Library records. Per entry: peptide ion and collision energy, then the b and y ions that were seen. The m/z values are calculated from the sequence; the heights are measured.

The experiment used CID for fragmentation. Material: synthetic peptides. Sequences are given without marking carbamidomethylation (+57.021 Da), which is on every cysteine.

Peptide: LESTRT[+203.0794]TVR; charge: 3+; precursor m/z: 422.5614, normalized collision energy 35
137.5973 (0.11) = y(2)++; 243.1339 (0.19) = b(2)+; 468.7591 (0.03) = y(6)++; 512.2751 (1.00) = y(7)++;
576.7964 (0.16) = y(8)++

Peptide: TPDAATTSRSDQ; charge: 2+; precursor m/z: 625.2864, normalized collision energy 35
199.1077 (0.03) = b(2)+; 262.1034 (0.04) = y(2)+; 314.1347 (0.16) = b(3)+; 349.1354 (0.04) = y(3)+;
385.1718 (0.19) = b(4)+; 433.2041 (0.02) = y(8)++; 451.2223 (0.02) = b(9)++; 456.2089 (0.31) = b(5)+;
494.7383 (0.04) = b(10)++; 505.2365 (0.13) = y(4)+; 526.2361 (0.04) = y(10)++; 552.2518 (0.59) = b(11)++;
557.2566 (0.16) = b(6)+; 574.7626 (0.49) = y(11)++; 592.2686 (0.35) = y(5)+; 658.3043 (0.05) = b(7)+;
693.3162 (0.49) = y(6)+; 745.3363 (0.02) = b(8)+; 794.3639 (1.00) = y(7)+; 865.4010 (0.61) = y(8)+;
901.4374 (0.14) = b(9)+; 936.4381 (0.21) = y(9)+; 988.4694 (0.08) = b(10)+; 1051.4651 (0.18) = y(10)+;
1103.4963 (0.25) = b(11)+

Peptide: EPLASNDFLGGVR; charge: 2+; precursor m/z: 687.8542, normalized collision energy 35
274.1874 (0.04) = y(2)+; 331.2088 (0.14) = y(3)+; 388.2303 (0.76) = y(4)+; 411.2238 (0.03) = b(4)+;
439.2299 (0.01) = y(8)++; 482.7460 (0.03) = y(9)++; 498.2558 (0.01) = b(5)+; 501.3144 (0.38) = y(5)+;
518.2645 (0.20) = y(10)++; 574.8066 (0.31) = y(11)++; 612.2988 (0.03) = b(6)+; 623.3329 (0.06) = y(12)++;
648.3828 (0.31) = y(6)+; 727.3257 (0.02) = b(7)+; 763.4097 (0.31) = y(7)+; 874.3941 (0.01) = b(8)+;
877.4526 (0.63) = y(8)+; 964.4847 (1.00) = y(9)+; 987.4782 (0.02) = b(9)+; 1035.5217 (0.27) = y(10)+;
1148.6058 (0.05) = y(11)+; 1200.5895 (0.02) = b(12)+

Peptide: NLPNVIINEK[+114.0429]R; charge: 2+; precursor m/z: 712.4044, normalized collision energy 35
417.2568 (0.04) = y(2)+; 538.2984 (0.05) = b(5)+; 546.2994 (0.02) = y(3)+; 598.8409 (1.00) = y(9)++;
651.3824 (0.04) = b(6)+; 655.3830 (0.06) = y(10)++; 660.3423 (0.11) = y(4)+; 764.4665 (0.03) = b(7)+;
773.4265 (0.14) = y(5)+; 886.5105 (0.15) = y(6)+; 985.5789 (0.03) = y(7)+; 1007.5520 (0.01) = b(9)+;
1099.6218 (0.01) = y(8)+; 1196.6746 (0.11) = y(9)+

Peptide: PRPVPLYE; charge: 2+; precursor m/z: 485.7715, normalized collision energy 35
148.0604 (0.10) = y(1)+; 254.1611 (0.12) = b(2)+; 274.1712 (0.02) = b(5)++; 311.1237 (0.56) = y(2)+;
330.7132 (0.05) = b(6)++; 412.2449 (1.00) = b(7)++; 424.2078 (0.01) = y(3)+; 450.2823 (0.51) = b(4)+;
521.2606 (0.42) = y(4)+; 547.3351 (0.03) = b(5)+; 660.4191 (0.93) = b(6)+; 717.3818 (0.13) = y(6)+;
823.4825 (0.43) = b(7)+

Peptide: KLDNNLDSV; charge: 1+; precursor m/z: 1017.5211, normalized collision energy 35
357.2133 (0.04) = b(3)+; 471.2562 (0.03) = b(4)+; 585.2991 (0.04) = b(5)+; 661.3151 (0.04) = y(6)+;
698.3832 (0.18) = b(6)+; 776.3421 (0.01) = y(7)+; 813.4101 (1.00) = b(7)+; 889.4261 (0.04) = y(8)+;
900.4421 (0.22) = b(8)+

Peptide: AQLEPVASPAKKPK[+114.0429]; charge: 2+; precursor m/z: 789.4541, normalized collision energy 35
261.1557 (0.13) = y(1)+; 313.1870 (0.11) = b(3)+; 358.2085 (0.52) = y(2)+; 442.2296 (0.10) = b(4)+;
470.7823 (0.06) = y(8)++; 486.3035 (0.16) = y(3)+; 520.3166 (0.06) = y(9)++; 539.2824 (0.03) = b(5)+;
568.8430 (0.91) = y(10)++; 614.3984 (0.05) = y(4)+; 633.3643 (0.26) = y(11)++; 638.3508 (0.17) = b(6)+;
659.3799 (0.38) = b(13)++; 685.4355 (0.05) = y(5)+; 689.9062 (0.29) = y(12)++; 709.3879 (0.09) = b(7)+;
753.9355 (0.17) = y(13)++; 782.4883 (0.24) = y(6)+; 796.4199 (0.01) = b(8)+; 869.5203 (0.30) = y(7)+;
893.4727 (0.03) = b(9)+; 940.5574 (0.23) = y(8)+; 964.5098 (0.03) = b(10)+; 1039.6259 (0.05) = y(9)+;
1092.6047 (0.05) = b(11)+; 1136.6786 (1.00) = y(10)+; 1220.6997 (0.43) = b(12)+; 1265.7212 (0.03) = y(11)+;
1317.7526 (0.16) = b(13)+; 1378.8053 (0.07) = y(12)+

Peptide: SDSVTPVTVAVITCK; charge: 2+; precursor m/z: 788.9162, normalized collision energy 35
290.0983 (0.01) = b(3)+; 307.1435 (0.02) = y(2)+; 389.1667 (0.02) = b(4)+; 408.1911 (0.10) = y(3)+;
490.2144 (0.14) = b(5)+; 521.2752 (0.08) = y(4)+; 544.3126 (0.03) = y(10)++; 587.2672 (0.01) = b(6)+;
594.8365 (0.07) = y(11)++; 620.3436 (0.05) = y(5)+; 686.3356 (0.04) = b(7)+; 687.8867 (0.04) = y(13)++;
691.3807 (0.12) = y(6)+; 745.4001 (0.02) = y(14)++; 886.4517 (0.04) = b(9)+; 891.4968 (0.10) = y(8)+;
957.4888 (0.02) = b(10)+; 990.5652 (0.02) = y(9)+; 1056.5571 (0.04) = b(11)+; 1087.6180 (1.00) = y(10)+;
1169.6412 (0.05) = b(12)+; 1188.6656 (0.33) = y(11)+; 1287.7341 (0.02) = y(12)+

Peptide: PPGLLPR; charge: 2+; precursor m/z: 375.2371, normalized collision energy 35
175.1190 (0.03) = y(1)+; 195.1128 (0.02) = b(2)+; 272.1717 (0.03) = y(2)+; 326.7107 (1.00) = y(6)++;
385.2558 (0.04) = y(3)+; 478.3024 (0.03) = b(5)+; 498.3398 (0.04) = y(4)+; 555.3613 (0.16) = y(5)+;
652.4141 (0.27) = y(6)+